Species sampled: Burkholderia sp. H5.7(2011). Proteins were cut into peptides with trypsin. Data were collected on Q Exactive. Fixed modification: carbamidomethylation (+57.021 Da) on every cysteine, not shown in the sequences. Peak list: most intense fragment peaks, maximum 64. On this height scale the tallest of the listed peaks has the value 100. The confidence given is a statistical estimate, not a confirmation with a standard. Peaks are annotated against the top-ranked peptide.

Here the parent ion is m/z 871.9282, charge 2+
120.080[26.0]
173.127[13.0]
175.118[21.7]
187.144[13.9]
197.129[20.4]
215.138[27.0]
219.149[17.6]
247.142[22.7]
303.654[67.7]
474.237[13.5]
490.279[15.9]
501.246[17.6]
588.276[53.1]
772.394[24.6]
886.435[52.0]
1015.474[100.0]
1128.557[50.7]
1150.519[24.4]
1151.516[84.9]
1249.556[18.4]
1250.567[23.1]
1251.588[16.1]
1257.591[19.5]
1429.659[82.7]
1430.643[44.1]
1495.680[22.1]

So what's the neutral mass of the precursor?
1741.842 Da = 2 × (m/z − 1.00728).

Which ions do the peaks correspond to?
* 175.118 = y1 +R
* 501.246 = y3 +YY
* 588.276 = y4 +S
* 772.394 = y6 +AL
* 886.435 = y7 +N
* 1015.474 = y8 +E
* 1128.557 = y9 +I
* 1257.591 = y10 +E
* 1429.659 = y12 +GD
* 215.138 = b2 +LT
* 197.129 = b2-H2O
* 187.144 = a2

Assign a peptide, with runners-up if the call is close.
LTVGDEIENALSYYR (fairly high)

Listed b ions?
b2.

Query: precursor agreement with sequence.
theoretical_mz=871.9334; error=-6.0 ppm.